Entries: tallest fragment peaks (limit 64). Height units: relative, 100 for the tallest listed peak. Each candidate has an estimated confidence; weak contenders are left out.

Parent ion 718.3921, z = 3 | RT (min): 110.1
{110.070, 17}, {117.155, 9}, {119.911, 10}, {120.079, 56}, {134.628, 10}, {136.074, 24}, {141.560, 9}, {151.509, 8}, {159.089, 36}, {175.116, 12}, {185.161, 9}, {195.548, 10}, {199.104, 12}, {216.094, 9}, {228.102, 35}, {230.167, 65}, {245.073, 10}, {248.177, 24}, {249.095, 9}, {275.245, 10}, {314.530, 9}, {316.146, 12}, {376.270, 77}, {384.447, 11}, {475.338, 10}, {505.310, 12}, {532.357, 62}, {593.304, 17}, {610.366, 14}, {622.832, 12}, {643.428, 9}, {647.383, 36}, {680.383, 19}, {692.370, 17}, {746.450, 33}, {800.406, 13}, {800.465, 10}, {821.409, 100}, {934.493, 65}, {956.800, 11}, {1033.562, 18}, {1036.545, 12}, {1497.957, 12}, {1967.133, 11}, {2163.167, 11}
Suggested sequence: [+229.1629]-FSEVELVQM[+15.9949]VVDGVK[+229.1629]
Confidence: 0.99
Chemical formula: C91[13C]8H163N19[15N]2O29S | Intensity explained: 57% | Bond coverage: 10 of 14 | From protein: Creatine kinase B-type (Ckb, Q04447) | Residues: 344-358
Annotated peaks:
376.270 y1
475.338 y2
532.357 y3
647.383 y4
746.450 y5
593.304 b3
692.370 b4
821.409 b5
934.493 b6
1033.562 b7
316.146 int. SEV
120.079 immonium F
230.167 cleaved tag

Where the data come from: Organism: Mus musculus. The sample: run type: fraction series; material: striatum; mixed conditions: vehicle + L-dopa and sitagliptin + L-dopa; fraction: fraction 09. Enzymatic digestion was performed using trypsin. Spectra were recorded on Orbitrap Exploris 240 using HCD fragmentation.